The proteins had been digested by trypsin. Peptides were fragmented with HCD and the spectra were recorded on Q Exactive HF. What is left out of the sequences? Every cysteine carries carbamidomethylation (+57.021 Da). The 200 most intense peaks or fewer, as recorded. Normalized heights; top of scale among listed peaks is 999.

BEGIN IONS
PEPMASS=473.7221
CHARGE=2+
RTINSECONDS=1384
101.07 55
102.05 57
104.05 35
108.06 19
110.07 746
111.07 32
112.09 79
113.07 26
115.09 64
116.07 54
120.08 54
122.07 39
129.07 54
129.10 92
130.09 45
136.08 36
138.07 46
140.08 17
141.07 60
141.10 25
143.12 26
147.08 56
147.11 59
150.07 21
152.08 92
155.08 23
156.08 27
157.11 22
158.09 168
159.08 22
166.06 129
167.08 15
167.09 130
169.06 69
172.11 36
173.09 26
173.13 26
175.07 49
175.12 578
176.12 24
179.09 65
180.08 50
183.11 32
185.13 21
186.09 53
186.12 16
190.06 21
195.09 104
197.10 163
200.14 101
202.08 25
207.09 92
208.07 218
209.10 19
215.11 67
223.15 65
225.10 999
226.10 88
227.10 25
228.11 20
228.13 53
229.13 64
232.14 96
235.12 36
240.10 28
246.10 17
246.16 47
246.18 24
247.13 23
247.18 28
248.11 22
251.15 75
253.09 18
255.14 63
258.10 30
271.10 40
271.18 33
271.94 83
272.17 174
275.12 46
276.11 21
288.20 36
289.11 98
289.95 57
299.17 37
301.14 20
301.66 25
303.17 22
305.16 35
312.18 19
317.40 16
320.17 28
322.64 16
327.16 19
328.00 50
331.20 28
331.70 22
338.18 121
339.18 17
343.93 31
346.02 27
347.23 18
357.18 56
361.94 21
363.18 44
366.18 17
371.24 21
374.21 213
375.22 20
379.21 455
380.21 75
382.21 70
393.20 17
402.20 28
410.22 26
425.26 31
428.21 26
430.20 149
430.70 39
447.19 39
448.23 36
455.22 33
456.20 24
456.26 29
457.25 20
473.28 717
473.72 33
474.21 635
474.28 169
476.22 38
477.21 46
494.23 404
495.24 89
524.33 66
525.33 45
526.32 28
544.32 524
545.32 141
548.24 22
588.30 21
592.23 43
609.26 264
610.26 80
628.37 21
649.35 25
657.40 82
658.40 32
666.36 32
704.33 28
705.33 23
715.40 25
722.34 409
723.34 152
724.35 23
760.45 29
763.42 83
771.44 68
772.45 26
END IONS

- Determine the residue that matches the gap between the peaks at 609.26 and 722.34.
  A gap of 113.08 fits leucine or isoleucine (L/I), residue mass 113.08.

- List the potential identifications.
  SHLDN[Deamidated]GFR (high, 99%)

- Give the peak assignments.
  Imm-H at 110.07; Imm-H iso1 at 111.07; Imm-R-NH3 at 112.09; Imm-F at 120.08; y(1)-H2O at 157.11; y(1)-NH3 at 158.09; y(1) at 175.12; y(1) iso1 at 176.12; a(2) at 197.10; b(2)-H2O at 207.09; HL-CO internal at 223.15; b(2) at 225.10; b(2) iso1 at 226.10; b(2) iso2 at 227.10; HL internal at 251.15; b(5)-NH3++ at 276.11; y(2)-NH3 at 305.16; b(3)-H2O at 320.17; b(3) at 338.18; y(3) at 379.21; y(3) iso1 at 380.21; y(7)++ at 430.20; y(7)++ iso1 at 430.70; p++ at 473.72; y(4)-NH3 at 477.21; y(4) at 494.23; y(4) iso1 at 495.24; y(5)-NH3 at 592.23; y(5) at 609.26; y(5) iso1 at 610.26; y(6)-H2O at 704.33; y(6) at 722.34; y(6) iso1 at 723.34; y(6) iso2 at 724.35

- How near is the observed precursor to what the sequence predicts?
  That is an error of -0.8 ppm, since the calculated m/z is 473.7225.

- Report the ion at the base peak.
  The peak at m/z 225.10 belongs to b(2), i.e. the first 2 residues (SH), charge 1+.